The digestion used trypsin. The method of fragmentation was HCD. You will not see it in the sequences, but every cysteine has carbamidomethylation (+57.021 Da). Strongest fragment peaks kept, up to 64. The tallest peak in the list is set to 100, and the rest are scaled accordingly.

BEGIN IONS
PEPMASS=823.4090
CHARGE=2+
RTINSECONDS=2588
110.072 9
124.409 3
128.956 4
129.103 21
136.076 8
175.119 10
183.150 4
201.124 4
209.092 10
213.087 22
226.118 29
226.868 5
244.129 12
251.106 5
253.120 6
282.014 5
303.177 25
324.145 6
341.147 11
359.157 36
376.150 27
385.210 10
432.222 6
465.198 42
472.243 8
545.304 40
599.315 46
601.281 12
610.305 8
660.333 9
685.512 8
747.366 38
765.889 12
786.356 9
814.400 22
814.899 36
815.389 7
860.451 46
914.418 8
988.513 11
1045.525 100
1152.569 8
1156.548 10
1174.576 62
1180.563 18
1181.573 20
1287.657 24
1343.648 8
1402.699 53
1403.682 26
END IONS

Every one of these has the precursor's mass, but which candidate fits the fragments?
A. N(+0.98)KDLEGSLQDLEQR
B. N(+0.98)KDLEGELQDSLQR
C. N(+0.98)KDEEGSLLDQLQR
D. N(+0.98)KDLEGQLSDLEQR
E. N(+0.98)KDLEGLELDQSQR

Answer: D, N(+0.98)KDLEGQLSDLEQR. Series b and y, matched ions: 16 for A, 13 for B, 8 for C, 19 for D and 13 for E.

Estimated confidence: firm, 99%
Peaks accounted for: 175.119 = y1, 201.124 = int(LS), 226.118 = b2-H2O, 244.129 = b2, 303.177 = y2, 341.147 = b3-H2O, 359.157 = b3, 432.222 = y3, 472.243 = b4, 545.304 = y4, 601.281 = b5, 660.333 = y5, 747.366 = y6, 765.889 = y13²⁺, 786.356 = b7, 814.400 = parent-H2O²⁺, 814.899 = parent-NH3²⁺, 860.451 = y7, 988.513 = y8, 1045.525 = y9, 1156.548 = y10-H2O, 1174.576 = y10, 1287.657 = y11, 1343.648 = b12, 1402.699 = y12